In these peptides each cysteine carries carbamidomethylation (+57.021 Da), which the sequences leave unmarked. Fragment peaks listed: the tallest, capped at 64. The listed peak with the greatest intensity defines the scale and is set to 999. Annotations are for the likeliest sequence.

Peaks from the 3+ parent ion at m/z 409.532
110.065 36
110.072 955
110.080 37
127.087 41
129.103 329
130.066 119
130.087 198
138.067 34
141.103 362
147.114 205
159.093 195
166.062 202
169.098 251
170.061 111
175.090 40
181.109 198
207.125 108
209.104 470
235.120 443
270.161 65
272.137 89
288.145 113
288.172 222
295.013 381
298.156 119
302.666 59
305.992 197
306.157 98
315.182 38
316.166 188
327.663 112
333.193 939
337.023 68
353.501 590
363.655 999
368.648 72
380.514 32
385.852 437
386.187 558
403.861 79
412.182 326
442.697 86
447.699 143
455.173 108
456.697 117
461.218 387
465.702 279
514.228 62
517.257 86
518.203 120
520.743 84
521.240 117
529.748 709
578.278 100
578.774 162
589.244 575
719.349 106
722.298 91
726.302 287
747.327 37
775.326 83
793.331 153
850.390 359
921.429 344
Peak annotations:
* 147.11 = y1
* 333.19 = y2
* 302.67 = y4++
* 719.35 = y5
* 850.39 = y6
* 921.43 = y7
* 461.22 = y7++
* 529.75 = y8++
* 353.50 = y8+++
* 578.28 = y9++
* 385.85 = y9+++
* 169.10 = b2
* 306.16 = b3
* 447.70 = b8++
* 129.10 = y1-H2O
* 130.09 = y1-NH3
* 315.18 = y2-H2O
* 316.17 = y2-NH3
* 520.74 = y8-H2O++
* 288.15 = b3-H2O
* 141.10 = a2
* 181.11 = internal HA-CO
* 207.13 = internal PH-CO
* 209.10 = internal HA
* 235.12 = internal PH
* 272.14 = internal DR
* 455.17 = internal HAMD
* 518.20 = internal MDRD
* 110.07 = imm(H)
* 159.09 = imm(W)
* 386.19 = y9+++ iso1
Suggested sequence: APHAMDRDWK
Posterior probability: 99%
Runners-up: none
Modifications: none | Theoretical neutral mass: 1225.5662 Da | Backbone bonds with an ion: 8 of 9 | From protein: Cell division cycle protein 20 homolog B (CDC20B, Q86Y33) | Location: 145-154 | Protein's organism: Homo sapiens | Observed mass: 1225.574 Da | Stretches of unproven order: R7-D8

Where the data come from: The origin of the sample is Homo sapiens. Enzyme: trypsin. Fragmentation: HCD.